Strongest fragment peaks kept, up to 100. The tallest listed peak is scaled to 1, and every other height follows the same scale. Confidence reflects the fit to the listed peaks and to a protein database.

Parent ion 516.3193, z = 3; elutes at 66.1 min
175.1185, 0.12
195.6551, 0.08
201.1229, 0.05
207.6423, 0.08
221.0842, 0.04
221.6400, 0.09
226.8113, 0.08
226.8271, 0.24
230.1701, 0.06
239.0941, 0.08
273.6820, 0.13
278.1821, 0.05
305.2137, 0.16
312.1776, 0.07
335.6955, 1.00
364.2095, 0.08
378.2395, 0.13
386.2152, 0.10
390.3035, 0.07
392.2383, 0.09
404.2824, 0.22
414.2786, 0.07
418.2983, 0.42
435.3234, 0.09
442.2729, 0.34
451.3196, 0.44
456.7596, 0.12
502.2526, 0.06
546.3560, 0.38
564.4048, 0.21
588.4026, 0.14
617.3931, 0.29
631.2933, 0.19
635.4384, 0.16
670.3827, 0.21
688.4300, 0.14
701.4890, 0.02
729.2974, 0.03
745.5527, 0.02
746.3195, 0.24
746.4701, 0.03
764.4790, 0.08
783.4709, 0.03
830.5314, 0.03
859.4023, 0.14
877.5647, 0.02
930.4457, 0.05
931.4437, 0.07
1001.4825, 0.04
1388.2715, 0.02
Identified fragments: 451.3196 -> y1, 564.4048 -> y2, 635.4384 -> y3, 764.4790 -> y4, 877.5647 -> y5, 442.2729 -> b1, 221.6400 -> b1++, 278.1821 -> b2++, 670.3827 -> b3, 335.6955 -> b3++, 783.4709 -> b4, 392.2383 -> b4++, 456.7596 -> b5++, 746.4701 -> y4-H2O, 414.2786 -> a1, 305.2137 -> tag ion
Leading candidate: [+304.2071]-HLDIEALK[+304.2071]
Confidence: 0.99
Mods: a TMTpro tag on the N-terminus and a TMTpro tag on K8
Elemental formula: C58[13C]14H121N13[15N]4O19
Calculated mass: 1545.9376 Da
Mass error: -1.0 ppm
Bonds covered: 7 of 7
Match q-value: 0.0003

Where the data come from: Digest: trypsin. For these measurements the instrument was Orbitrap Fusion Lumos.